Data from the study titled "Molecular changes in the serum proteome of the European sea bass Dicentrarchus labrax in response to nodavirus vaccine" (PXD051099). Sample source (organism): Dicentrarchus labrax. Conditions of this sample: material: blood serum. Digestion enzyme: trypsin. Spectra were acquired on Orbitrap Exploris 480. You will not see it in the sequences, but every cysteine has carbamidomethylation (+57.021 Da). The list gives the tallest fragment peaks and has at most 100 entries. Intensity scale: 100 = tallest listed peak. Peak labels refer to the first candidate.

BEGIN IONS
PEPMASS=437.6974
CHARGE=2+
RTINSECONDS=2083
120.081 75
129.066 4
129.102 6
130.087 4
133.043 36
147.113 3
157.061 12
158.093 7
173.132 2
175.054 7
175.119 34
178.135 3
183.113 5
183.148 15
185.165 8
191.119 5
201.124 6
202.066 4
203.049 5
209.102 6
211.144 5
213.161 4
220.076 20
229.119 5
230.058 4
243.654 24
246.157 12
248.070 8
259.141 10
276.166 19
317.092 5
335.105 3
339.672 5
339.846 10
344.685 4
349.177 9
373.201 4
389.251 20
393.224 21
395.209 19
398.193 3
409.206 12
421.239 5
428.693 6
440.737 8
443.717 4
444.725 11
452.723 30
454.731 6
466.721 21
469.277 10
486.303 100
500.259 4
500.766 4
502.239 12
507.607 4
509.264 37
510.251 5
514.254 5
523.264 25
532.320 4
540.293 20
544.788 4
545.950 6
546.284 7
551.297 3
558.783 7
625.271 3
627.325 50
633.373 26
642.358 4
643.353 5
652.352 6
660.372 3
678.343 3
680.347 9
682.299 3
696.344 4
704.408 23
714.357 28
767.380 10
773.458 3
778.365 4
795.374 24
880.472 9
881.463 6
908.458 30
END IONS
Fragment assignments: 175.119 [y1], 246.157 [y2], 393.224 [y3], 540.293 [y4], 627.325 [y5], 714.357 [y6], 248.070 [b2], 335.105 [b3], 158.093 [y1-NH3], 523.264 [y4-NH3], 696.344 [y6-H2O], 230.058 [b2-H2O], 317.092 [b3-H2O], 133.043 [a1], 220.076 [a2], 428.693 [prec-H2O++], 120.081 [imm. F]
Top hit: CSSFFAR (prob. 0.99)
Mods: only the fixed ones; Chemical formula: C38H55N11O11S; Mass error: -0.1 ppm; Share of listed intensity explained: 33%; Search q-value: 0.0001; Measured neutral mass: 873.380 Da